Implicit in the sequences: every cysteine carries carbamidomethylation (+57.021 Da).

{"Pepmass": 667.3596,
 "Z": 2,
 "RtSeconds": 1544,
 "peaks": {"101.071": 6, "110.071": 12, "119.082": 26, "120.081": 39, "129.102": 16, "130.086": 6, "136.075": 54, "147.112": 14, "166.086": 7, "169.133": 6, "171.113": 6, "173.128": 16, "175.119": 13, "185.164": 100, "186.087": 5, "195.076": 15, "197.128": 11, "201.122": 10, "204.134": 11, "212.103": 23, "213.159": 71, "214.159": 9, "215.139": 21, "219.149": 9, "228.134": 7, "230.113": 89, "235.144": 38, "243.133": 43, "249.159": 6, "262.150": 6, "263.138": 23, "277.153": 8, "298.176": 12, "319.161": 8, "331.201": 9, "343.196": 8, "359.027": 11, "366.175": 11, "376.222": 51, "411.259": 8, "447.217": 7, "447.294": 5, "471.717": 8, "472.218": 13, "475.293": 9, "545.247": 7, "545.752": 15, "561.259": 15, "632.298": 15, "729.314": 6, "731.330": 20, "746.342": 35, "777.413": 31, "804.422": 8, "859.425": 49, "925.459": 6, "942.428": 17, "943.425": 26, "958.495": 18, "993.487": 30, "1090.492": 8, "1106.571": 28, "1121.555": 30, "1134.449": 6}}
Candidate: VIYVLNANQDGK (99%)
Chemical formula: C59H96N16O19
Precursor error: +0.7 ppm
Intensity explained: 42%
Cleavages seen: 10 of 11
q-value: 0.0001
Ion assignments: 101.071 = Q immonium, 129.102 = y1-H2O+, 130.086 = y1-NH3+, 136.075 = Y immonium, 147.112 = y1+, 185.164 = a2+, 204.134 = y2+, 213.159 = b2+, 319.161 = y3+, 376.222 = b3+, 447.217 = y4+, 447.294 = a4+, 475.293 = b4+, 561.259 = y5+, 632.298 = y6+, 729.314 = y7-NH3+, 746.342 = y7+, 859.425 = y8+, 958.495 = y9+, 1121.555 = y10+
Another precursor seems to contribute: TQISEPESFVAK, 2+, precursor 668.34. Ions: 230.113 = b2+, 343.196 = b3+, 777.413 = y7+, 993.487 = y9+, 1106.571 = y10+

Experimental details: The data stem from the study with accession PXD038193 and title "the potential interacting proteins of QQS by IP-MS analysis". Taxonomy: Arabidopsis thaliana. Experimental condition: material: anthers; time: flower stage 12-15; genotype: wild type; extract: anti-FLAG immunoprecipitation. The sample was digested using trypsin. The instrument was LTQ, and the fragmentation method was HCD.